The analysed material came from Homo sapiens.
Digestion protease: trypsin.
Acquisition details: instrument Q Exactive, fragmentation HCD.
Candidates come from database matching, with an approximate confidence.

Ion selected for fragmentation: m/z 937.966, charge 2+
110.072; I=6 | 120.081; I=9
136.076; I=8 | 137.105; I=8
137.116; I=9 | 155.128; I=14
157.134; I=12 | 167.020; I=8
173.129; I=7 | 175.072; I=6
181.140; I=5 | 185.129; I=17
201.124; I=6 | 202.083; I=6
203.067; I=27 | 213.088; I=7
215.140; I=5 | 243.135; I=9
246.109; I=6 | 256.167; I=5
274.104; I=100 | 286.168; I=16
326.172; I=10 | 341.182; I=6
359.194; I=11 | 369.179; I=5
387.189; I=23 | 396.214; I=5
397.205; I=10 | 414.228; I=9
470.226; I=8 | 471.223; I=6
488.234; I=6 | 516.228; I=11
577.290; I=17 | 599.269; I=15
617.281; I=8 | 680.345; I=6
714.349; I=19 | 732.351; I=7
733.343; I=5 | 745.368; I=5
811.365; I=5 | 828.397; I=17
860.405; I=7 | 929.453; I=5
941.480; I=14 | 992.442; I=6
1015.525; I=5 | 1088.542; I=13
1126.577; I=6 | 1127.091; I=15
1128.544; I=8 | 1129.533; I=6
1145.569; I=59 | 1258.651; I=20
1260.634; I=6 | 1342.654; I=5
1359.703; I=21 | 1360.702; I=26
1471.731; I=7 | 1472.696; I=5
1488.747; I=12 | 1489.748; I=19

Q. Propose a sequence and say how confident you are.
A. SDALETLGFLNHYQMK[+8.0142] (confidence 99%)

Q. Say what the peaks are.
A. {"110.072": "H immonium", "120.081": "F immonium", "136.076": "Y immonium", "137.116": "y(1)-H2O", "155.128": "y(1)", "157.134": "internal-AL-CO", "175.072": "a(2)", "185.129": "internal-AL", "203.067": "b(2)", "215.140": "internal-TL", "243.135": "internal-LE", "246.109": "a(3)", "274.104": "b(3)", "286.168": "y(2)", "359.194": "a(4)", "369.179": "b(4)-H2O", "387.189": "b(4)", "396.214": "y(3)-H2O", "397.205": "y(3)-NH3", "414.228": "y(3)", "488.234": "a(5)", "516.228": "b(5)", "577.290": "y(4)", "599.269": "b(6)-H2O", "617.281": "b(6)", "714.349": "y(5)", "811.365": "y(6)-NH3", "828.397": "y(6)", "929.453": "prec-NH3^2+", "941.480": "y(7)", "1088.542": "y(8)", "1128.544": "y(9)-NH3", "1145.569": "y(9)", "1258.651": "y(10)", "1359.703": "y(11)", "1360.702": "y(11) isotope", "1471.731": "y(12)-NH3", "1488.747": "y(12)", "1489.748": "y(12) isotope"}